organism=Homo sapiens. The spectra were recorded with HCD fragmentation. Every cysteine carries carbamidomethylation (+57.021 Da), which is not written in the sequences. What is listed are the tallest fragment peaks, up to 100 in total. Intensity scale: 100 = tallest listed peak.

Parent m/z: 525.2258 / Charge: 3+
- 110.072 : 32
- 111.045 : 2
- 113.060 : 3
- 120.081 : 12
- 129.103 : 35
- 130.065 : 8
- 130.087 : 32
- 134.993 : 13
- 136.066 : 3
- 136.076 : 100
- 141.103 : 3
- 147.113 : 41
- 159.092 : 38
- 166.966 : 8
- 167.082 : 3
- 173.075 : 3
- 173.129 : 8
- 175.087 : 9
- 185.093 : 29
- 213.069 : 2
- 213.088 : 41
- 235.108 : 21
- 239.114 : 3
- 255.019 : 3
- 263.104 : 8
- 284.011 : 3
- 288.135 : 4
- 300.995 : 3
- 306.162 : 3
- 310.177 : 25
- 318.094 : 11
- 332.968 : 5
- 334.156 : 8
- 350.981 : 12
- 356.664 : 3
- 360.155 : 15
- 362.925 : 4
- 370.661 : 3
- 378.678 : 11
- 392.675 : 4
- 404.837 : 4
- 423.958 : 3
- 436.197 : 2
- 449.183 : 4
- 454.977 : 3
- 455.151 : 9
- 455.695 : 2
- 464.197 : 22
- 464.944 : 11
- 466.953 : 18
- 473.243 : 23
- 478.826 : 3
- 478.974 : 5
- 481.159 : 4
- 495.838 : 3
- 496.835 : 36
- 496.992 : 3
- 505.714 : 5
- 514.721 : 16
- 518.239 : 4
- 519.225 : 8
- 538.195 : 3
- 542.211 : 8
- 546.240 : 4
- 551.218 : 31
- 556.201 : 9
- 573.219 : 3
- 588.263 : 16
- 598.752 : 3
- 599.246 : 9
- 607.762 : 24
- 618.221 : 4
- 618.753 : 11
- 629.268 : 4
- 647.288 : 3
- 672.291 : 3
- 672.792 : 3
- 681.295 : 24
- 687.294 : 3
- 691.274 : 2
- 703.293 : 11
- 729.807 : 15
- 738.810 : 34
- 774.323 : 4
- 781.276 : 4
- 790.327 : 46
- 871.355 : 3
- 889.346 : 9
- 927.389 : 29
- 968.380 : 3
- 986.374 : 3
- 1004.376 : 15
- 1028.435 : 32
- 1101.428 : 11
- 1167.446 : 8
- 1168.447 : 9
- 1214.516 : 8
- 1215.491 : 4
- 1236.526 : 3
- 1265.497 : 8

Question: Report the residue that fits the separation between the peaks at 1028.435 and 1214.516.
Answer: They sit 186.081 apart, and that matches tryptophan (W) (residue mass 186.079).

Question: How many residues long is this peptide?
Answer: 12 residues.

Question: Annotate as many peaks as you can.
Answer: 147.113 -> y1 +K; 310.177 -> y2 +Y; 473.243 -> y3 +Y; 588.263 -> y4 +D; 703.293 -> y5 +D; 790.327 -> y6 +S; 927.389 -> y7 +H; 464.197 -> y7^2; 1028.435 -> y8 +T; 514.721 -> y8^2; 1214.516 -> y9 +W; 607.762 -> y9^2; 681.295 -> y10^2 +F; 738.810 -> y11^2 +D; 213.088 -> b2 +PD; 360.155 -> b3 +F; 546.240 -> b4 +W; 647.288 -> b5 +T; 392.675 -> b6^2 +H; 1101.428 -> b9 +SDD; 551.218 -> b9^2; 129.103 -> y1-H2O; 130.087 -> y1-NH3; 505.714 -> y8-H2O^2; 598.752 -> y9-H2O^2; 599.246 -> y9-NH3^2; 672.291 -> y10-H2O^2; 729.807 -> y11-H2O^2; 629.268 -> b5-H2O; 542.211 -> b9-H2O^2; 185.093 -> a2; 518.239 -> a4; 519.225 -> prec-H2O^3; 235.108 -> DF-CO internal; 239.114 -> TH internal; 263.104 -> DF internal; 288.135 -> WT internal; 306.162 -> FW-CO internal; 318.094 -> SDD internal; 334.156 -> FW internal; 449.183 -> DFW internal; 455.151 -> HSDD internal; 481.159 -> SDDY internal; 110.072 -> Imm-H; 120.081 -> Imm-F; 136.076 -> Imm-Y; 159.092 -> Imm-W; 672.792 -> y10-H2O^2 isotope

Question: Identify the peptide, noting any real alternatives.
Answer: PDFWTHSDDYYK
Reliability: 0.99

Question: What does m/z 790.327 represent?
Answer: m/z 790.327: y6, the last 6 residues (SDDYYK), charge 1+.